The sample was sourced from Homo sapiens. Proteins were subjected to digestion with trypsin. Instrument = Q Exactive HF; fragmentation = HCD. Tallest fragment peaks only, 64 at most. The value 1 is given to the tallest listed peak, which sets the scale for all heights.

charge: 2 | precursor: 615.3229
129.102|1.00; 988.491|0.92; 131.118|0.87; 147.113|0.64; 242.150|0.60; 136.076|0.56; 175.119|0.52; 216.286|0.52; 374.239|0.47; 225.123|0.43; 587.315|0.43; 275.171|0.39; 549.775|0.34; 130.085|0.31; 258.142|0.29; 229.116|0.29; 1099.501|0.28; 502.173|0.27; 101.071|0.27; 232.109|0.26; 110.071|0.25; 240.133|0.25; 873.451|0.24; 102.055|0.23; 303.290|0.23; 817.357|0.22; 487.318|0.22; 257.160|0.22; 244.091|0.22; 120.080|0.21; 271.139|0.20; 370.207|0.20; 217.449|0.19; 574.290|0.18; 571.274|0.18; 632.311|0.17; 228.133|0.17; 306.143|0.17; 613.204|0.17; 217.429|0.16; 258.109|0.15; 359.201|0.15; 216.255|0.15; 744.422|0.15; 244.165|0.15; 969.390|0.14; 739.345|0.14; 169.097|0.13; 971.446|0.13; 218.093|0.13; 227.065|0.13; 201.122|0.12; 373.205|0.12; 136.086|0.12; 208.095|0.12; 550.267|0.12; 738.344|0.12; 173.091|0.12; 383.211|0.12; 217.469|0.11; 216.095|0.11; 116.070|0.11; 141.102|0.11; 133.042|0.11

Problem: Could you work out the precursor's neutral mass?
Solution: With 1.00728 as the proton mass, (m/z − 1.00728) × 2 = 1228.631 Da.

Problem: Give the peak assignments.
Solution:
147.113 → y1
275.171 → y2
374.239 → y3
487.318 → y4
744.422 → y6
988.491 → y8
242.150 → b2
129.102 → y1-H2O
130.085 → y1-NH3
257.160 → y2-H2O
258.142 → y2-NH3
549.775 → y9-H2O 2+
550.267 → y9-NH3 2+
225.123 → b2-NH3
101.071 → imm Q
102.055 → imm E

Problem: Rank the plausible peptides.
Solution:
  LQDEQEIVQK (firm, 99%)